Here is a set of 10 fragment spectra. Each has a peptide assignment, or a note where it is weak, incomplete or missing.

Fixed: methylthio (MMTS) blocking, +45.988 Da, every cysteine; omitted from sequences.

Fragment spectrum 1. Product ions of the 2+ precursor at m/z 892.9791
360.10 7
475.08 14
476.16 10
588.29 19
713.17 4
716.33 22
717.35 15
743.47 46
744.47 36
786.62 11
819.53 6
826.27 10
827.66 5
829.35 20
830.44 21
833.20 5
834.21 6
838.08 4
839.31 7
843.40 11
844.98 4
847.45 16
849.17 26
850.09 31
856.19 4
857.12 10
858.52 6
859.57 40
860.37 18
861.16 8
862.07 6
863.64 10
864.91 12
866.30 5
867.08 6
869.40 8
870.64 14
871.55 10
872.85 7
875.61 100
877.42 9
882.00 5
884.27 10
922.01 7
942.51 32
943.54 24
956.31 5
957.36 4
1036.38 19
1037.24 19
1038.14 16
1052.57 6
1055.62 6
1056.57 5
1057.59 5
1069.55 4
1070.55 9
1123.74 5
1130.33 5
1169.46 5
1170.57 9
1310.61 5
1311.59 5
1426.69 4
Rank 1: VSDKCHILDLIKAQR
Estimated probability: 50%
Explained peaks: 716.33 b6+; 829.35 b7+; 843.40 y7+; 884.27 p-H2O++; 942.51 b8+; 943.54 b8+ isotope; 1052.57 y9-NH3+; 1069.55 y9+; 1170.57 b10+

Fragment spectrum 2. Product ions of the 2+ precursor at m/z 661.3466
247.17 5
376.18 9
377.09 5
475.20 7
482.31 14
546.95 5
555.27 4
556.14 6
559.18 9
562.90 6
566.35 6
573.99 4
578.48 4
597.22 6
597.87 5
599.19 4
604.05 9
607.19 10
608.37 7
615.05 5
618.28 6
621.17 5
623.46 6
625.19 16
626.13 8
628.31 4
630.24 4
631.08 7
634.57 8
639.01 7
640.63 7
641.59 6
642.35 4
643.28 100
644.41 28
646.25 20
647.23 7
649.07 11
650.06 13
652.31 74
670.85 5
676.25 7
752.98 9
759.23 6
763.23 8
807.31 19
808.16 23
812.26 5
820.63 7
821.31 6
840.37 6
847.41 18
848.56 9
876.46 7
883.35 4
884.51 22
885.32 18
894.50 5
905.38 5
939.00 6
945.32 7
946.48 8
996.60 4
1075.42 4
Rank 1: GAFTGEISPAMIK
Estimated probability: 35%
Explained peaks: 559.18 y5+; 628.31 y6-H2O+; 646.25 y6+; 647.23 y6+ isotope; 652.31 p-H2O++; 676.25 b7+; 759.23 y7+; 763.23 b8+; 945.32 y9+

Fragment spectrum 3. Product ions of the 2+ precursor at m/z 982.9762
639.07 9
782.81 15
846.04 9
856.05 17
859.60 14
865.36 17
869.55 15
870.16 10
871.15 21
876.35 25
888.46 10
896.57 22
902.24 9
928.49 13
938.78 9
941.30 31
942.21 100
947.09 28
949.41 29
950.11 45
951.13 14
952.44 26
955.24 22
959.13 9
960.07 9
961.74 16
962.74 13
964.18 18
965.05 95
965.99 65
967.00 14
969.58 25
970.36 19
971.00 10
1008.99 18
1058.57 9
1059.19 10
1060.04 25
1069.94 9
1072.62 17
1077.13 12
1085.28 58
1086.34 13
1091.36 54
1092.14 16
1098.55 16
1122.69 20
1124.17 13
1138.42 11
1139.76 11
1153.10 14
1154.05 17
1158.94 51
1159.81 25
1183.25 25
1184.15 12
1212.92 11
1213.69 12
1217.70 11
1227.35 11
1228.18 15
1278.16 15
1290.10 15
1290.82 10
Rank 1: unknown

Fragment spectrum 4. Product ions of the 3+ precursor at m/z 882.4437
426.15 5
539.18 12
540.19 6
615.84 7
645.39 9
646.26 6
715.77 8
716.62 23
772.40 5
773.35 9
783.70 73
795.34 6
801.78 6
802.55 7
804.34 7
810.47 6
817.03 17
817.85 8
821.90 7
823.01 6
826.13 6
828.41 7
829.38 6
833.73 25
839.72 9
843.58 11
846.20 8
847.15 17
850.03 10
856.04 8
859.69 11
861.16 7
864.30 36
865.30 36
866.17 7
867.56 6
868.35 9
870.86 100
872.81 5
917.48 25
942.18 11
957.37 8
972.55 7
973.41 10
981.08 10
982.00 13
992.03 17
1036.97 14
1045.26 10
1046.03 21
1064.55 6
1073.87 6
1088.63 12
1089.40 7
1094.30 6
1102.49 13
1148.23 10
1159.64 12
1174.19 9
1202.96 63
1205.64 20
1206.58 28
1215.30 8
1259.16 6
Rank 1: unidentified

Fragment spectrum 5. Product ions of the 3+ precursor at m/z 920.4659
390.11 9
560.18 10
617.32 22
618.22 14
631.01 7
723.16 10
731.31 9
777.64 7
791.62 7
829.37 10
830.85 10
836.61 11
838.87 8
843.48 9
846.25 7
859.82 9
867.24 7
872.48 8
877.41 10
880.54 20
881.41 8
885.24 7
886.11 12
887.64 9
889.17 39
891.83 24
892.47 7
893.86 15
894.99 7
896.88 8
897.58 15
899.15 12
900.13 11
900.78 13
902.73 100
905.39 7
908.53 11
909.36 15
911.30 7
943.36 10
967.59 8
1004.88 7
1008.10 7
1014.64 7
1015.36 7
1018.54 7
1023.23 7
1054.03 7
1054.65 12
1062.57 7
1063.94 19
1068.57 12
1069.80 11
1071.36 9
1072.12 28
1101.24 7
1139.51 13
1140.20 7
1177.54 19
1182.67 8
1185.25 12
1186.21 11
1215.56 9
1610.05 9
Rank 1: GREPETVDTLFLDNTQGGVIGGINEK
Estimated probability: 90%
PTMs: none; Elemental formula: C118H191N33O43; Intensity explained: 16%
Explained peaks: 390.11 y3+; 560.18 y5+; 617.32 y6+; 829.37 y8+; 867.24 b8-NH3+; 909.36 b16++; 943.36 y10+; 1015.36 b19++; 1071.36 y11+; 1072.12 b20++

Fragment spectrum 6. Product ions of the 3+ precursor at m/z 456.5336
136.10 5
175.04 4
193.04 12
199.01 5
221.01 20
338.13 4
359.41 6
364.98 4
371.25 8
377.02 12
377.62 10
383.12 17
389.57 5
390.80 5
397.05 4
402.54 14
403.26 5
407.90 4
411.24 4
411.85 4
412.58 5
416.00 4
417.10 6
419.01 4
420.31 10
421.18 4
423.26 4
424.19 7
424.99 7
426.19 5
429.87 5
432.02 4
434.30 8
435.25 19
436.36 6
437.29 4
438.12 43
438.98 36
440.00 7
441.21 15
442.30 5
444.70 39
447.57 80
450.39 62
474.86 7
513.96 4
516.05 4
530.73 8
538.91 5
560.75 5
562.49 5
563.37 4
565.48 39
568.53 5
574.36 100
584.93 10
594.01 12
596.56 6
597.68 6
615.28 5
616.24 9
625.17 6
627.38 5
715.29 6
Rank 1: no reliable match

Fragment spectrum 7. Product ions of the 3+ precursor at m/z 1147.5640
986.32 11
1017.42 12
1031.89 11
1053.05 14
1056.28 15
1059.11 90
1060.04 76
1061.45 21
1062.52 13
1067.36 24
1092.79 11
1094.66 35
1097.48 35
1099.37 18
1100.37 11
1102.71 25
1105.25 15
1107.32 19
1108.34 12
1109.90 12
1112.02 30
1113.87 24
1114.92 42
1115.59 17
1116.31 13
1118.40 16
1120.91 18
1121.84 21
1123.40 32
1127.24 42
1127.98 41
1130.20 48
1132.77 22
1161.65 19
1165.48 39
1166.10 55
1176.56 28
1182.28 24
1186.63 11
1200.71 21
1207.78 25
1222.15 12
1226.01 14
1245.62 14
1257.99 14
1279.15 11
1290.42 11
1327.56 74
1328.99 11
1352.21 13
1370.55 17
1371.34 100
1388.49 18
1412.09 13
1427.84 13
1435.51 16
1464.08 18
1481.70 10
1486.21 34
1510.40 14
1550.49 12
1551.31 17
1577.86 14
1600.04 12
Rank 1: IEVETESPLNPTFYLQSESGDLIFPDTDRK
Estimated probability: 85%
PTMs: none; Elemental formula: C153H234N36O54; Intensity explained: 13%
Explained peaks: 1165.48 y20++; 1222.15 y21++; 1327.56 y23++; 1435.51 y25++; 1486.21 y26++; 1550.49 y27++; 1600.04 y28++

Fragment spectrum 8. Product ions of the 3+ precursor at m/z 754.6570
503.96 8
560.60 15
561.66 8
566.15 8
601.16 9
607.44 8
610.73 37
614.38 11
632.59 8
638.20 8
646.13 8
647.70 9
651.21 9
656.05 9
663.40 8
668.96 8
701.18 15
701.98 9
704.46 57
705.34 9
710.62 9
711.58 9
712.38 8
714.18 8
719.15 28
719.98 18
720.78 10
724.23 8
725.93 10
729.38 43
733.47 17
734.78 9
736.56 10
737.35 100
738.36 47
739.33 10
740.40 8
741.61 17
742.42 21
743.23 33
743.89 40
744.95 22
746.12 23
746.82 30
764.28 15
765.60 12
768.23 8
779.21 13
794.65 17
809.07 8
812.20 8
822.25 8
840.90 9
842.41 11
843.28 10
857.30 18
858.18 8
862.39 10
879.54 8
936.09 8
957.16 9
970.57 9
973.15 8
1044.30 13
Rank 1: EYTEENIQLVADGCCNLQK
Estimated probability: 40%
Explained peaks: 610.73 b10++; 646.13 b11++; 651.21 y5+; 857.30 y7+; 858.18 y7+ isotope; 879.54 b7+

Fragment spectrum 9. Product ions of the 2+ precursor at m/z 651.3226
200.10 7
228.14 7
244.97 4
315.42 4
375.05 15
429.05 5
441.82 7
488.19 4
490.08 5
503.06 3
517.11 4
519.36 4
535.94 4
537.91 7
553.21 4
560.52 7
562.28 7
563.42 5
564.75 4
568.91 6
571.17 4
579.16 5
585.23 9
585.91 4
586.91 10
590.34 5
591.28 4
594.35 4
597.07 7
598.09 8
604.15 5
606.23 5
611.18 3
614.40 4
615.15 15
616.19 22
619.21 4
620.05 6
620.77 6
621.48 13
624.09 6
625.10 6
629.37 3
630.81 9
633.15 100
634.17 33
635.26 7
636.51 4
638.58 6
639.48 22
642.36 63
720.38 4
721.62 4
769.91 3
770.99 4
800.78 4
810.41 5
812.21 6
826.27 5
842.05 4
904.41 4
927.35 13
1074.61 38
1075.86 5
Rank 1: NLFDYSNLTSK
Estimated probability: 65%
Explained peaks: 200.10 a2+; 228.14 b2+; 375.05 b3+; 490.08 b4+; 562.28 y5+; 585.23 y10-H2O++; 642.36 p-H2O++; 927.35 y8+; 1074.61 y9+

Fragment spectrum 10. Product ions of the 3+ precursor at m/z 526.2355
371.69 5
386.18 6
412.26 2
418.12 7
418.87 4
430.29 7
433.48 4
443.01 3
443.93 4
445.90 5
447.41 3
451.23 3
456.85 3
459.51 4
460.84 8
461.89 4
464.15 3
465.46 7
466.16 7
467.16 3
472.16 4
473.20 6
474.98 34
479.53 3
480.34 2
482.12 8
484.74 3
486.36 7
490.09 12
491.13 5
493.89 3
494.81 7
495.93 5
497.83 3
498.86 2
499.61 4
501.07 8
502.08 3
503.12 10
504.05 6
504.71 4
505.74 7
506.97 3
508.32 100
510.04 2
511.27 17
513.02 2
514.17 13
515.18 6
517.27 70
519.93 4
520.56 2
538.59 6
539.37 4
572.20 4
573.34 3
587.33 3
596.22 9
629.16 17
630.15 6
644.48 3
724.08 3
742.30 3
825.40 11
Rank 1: SRNPGSSCIGADPNR
Estimated probability: 80%
Explained peaks: 386.18 y3+; 474.98 b9++; 490.09 y9++; 501.07 y4+; 502.08 y4+ isotope; 503.12 b10++; 572.20 y5+; 596.22 b12++; 629.16 y6+; 630.15 y6+ isotope; 742.30 y7+

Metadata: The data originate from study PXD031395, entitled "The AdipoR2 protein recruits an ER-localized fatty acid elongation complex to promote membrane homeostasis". Species listed for the study: Caenorhabditis elegans and Homo sapiens. Protein digestion was performed with trypsin. Fragmentation = CID. Low-resolution MS/MS; allow 0.5 m/z on fragment masses.